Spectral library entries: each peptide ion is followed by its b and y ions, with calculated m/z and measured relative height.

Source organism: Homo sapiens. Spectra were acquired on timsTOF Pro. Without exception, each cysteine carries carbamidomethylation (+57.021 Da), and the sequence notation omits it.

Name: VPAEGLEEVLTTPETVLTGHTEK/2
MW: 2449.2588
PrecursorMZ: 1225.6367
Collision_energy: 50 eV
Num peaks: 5
672.331 955 y6
696.356 744 b7
825.399 999 b8
1211.627 555 y11
1413.722 666 y13

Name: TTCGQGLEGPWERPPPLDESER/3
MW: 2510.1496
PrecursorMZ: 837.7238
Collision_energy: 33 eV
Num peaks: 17
391.194 240 y3
520.236 647 y4
736.833 839 b13(2+)
755.868 999 y12(2+)
785.359 536 b14(2+)
832.905 759 y14(2+)
847.361 616 b8
904.383 448 b9
938.954 847 b17(2+)
942.453 512 y8
953.968 543 y16(2+)
982.479 503 y17(2+)
1039.505 743 y9
1046.508 616 y18(2+)
1075.019 919 y19(2+)
1155.034 679 y20(2+)
1169.026 775 b21(2+)

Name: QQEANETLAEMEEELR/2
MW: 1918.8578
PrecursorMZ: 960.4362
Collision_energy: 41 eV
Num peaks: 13
546.288 576 y4
675.331 540 y5
700.290 252 b6
806.371 900 y6
914.421 603 b8
935.414 675 y7
985.458 297 b9
1006.451 720 y8
1114.501 999 b10
1119.535 360 y9
1220.583 531 y10
1245.542 639 b11
1349.625 603 y11

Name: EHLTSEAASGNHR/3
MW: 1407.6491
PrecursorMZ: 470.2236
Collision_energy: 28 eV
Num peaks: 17
267.109 197 b2
312.178 136 y2
349.161 239 b6(2+)
356.678 349 y7(2+)
380.193 370 b3
384.680 283 b7(2+)
426.221 246 y3
481.241 202 b4
483.242 241 y4
568.273 210 b5
570.274 772 y5
641.311 999 y6
697.315 236 b6
712.349 324 y7
768.352 173 b7
841.391 197 y8
928.423 156 y9